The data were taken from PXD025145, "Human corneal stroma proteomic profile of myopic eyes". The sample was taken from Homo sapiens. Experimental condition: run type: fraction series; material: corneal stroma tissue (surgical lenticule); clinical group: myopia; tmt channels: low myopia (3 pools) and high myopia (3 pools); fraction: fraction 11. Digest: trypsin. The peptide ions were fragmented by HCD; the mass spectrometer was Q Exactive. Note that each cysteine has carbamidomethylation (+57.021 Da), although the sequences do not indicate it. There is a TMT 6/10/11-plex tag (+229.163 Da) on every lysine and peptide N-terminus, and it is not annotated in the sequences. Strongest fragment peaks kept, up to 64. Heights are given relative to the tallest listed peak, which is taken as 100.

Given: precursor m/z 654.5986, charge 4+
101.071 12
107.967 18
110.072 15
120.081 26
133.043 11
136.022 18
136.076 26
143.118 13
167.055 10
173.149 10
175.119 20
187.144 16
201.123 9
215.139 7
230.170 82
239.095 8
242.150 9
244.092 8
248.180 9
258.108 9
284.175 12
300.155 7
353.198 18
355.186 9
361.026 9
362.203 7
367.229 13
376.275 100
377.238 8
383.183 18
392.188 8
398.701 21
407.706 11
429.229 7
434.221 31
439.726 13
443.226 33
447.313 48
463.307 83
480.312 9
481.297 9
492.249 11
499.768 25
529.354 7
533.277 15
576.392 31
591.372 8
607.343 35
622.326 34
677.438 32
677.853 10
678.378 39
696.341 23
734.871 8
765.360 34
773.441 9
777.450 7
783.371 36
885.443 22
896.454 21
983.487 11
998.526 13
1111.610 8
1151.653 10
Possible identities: {"HLSCSALLQDNIADAVACAK": "99%"}
Modifications: only the fixed ones
Elemental formula: C105[13C]8H189N29[15N]2O35S2
Mass error: +1.5 ppm
Matched intensity: 47%
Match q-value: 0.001
From protein: Lysozyme C (LYZ, P61626)
Protein positions: 96-115
Measured neutral mass: 2614.365 Da
Specificity: one end was not made by the enzyme
Assignments:
101.071 12 imm(Q)
107.967 18 none
110.072 15 imm(H)
120.081 26 none
133.043 11 imm(C(cam))
136.022 18 none
136.076 26 none
143.118 13 none
167.055 10 none
173.149 10 none
175.119 20 none
187.144 16 none
201.123 9 none
215.139 7 none
230.170 82 intact tag
239.095 8 none
242.150 9 AVA internal
244.092 8 none
248.180 9 none
258.108 9 ADA internal
284.175 12 b3++
300.155 7 IAD internal
353.198 18 none
355.186 9 b4-H2O++
361.026 9 none
362.203 7 none
367.229 13 b1+
376.275 100 y1+
377.238 8 none
383.183 18 none
392.188 8 none
398.701 21 b5-H2O++
407.706 11 b5++
429.229 7 none
434.221 31 b6-H2O++
439.726 13 none
443.226 33 b6++
447.313 48 y2+
463.307 83 none
480.312 9 b2+
481.297 9 none
492.249 11 none
499.768 25 b7++
529.354 7 none
533.277 15 none
576.392 31 none
591.372 8 none
607.343 35 y3+
622.326 34 none
677.438 32 none
677.853 10 b10++
678.378 39 y4+
696.341 23 none
734.871 8 b11++
765.360 34 none
773.441 9 none
777.450 7 y5+
783.371 36 none
885.443 22 b6+
896.454 21 none
983.487 11 none
998.526 13 b7+
1111.610 8 b8+
1151.653 10 none